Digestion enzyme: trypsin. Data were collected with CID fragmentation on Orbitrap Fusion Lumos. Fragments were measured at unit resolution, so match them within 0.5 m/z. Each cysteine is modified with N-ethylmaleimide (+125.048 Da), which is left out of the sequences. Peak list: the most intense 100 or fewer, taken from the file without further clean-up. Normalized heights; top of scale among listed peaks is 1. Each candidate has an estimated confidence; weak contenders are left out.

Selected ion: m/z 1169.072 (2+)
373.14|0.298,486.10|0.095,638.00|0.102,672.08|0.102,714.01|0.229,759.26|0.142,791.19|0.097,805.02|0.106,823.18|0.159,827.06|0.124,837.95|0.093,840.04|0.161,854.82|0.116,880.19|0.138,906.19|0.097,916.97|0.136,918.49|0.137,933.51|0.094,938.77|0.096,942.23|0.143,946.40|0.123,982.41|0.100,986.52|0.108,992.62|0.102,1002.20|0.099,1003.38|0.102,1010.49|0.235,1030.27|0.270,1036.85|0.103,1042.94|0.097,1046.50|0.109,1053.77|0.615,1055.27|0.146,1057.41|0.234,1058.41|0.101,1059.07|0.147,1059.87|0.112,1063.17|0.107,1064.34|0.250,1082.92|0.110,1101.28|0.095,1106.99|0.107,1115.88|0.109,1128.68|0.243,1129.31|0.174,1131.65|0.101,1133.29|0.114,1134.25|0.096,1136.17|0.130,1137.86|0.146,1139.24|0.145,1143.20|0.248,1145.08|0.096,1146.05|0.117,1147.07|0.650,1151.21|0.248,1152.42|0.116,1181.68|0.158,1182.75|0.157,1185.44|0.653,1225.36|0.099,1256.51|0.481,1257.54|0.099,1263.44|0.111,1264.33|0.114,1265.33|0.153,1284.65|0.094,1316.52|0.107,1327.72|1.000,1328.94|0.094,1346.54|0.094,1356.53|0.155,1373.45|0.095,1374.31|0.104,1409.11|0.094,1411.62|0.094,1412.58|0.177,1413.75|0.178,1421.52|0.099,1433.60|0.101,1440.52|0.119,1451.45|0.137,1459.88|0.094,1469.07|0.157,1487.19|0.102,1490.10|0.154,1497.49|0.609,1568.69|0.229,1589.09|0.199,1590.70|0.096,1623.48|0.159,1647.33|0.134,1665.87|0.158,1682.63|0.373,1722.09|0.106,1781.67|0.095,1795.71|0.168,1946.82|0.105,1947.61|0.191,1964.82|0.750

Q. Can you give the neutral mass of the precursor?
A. Multiplying (m/z − 1.00728) by 2 gives a neutral mass of 2336.129 Da.

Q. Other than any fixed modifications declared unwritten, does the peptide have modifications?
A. No reportable modification.

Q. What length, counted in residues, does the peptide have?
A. 23 residues.

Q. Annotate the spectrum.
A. 373.14: y3; 486.10: y4; 942.23: y7; 1057.41: y8; 1128.68: y9; 1185.44: y10; 1256.51: y11; 1327.72: y12; 1440.52: y13; 1497.49: y14; 1568.69: y15; 1682.63: y16; 1795.71: y17; 1010.49: b11; 1964.82: b20; 823.18: b9-NH3; 880.19: b10-NH3; 1946.82: b20-H2O; 1058.41: y8 M+1; 1257.54: y11 M+1

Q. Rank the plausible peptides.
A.
* NAGDIALNAGIAAGADDICIPEK [0.99]

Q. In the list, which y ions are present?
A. y3, y4, y7, y8, y9, y10, y11, y12, y13, y14, y15, y16 and y17.

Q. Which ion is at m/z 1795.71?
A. Ion: y17. m/z: 1795.71. Corresponds to the last 17 residues (LNAGIAAGADDICIPEK), charge 1+.

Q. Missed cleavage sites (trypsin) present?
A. The peptide contains none.